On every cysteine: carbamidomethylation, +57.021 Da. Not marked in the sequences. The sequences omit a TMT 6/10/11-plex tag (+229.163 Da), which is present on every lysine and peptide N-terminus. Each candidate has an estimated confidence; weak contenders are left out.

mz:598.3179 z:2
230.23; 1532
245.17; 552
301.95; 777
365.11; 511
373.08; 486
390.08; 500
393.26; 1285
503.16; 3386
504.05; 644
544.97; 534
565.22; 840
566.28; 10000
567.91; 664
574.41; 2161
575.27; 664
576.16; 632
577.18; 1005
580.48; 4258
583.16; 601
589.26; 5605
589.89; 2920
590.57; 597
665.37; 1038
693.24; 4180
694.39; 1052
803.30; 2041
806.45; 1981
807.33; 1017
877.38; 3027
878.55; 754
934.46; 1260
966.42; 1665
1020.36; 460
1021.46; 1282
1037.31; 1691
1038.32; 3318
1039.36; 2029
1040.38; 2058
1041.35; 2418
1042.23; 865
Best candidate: YGNELAGSR, probability 0.99
Calculated mass: 1194.6196 Da
Intensity explained: 40%
Bond coverage: 6 of 8
Precursor neutral mass: 1194.621 Da
Order taken from the database: G2-E4
Annotation: 245.17 = y2-NH3 | 373.08 = y4-NH3 | 390.08 = y4 | 393.26 = b1 | 503.16 = y5 | 504.05 = y5 iso1 | 589.26 = prec-H2O++ | 693.24 = b4 | 694.39 = b4 iso1 | 803.30 = y8 | 806.45 = b5 | 807.33 = b5 iso1 | 877.38 = b6 | 878.55 = b6 iso1 | 934.46 = b7 | 1021.46 = b8

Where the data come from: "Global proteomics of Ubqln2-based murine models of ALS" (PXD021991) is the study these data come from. The study covers Homo sapiens and Mus musculus. Conditions of this sample: material: hippocampus; tmt channels: Ubqln2 knockout and wild type littermates mixed; method: TMT10-plex SPS-MS3, Orbitrap Fusion; fraction: 11. Digested with trypsin. Fragmented by CID. Fragments were measured at unit resolution, so match them within 0.5 m/z.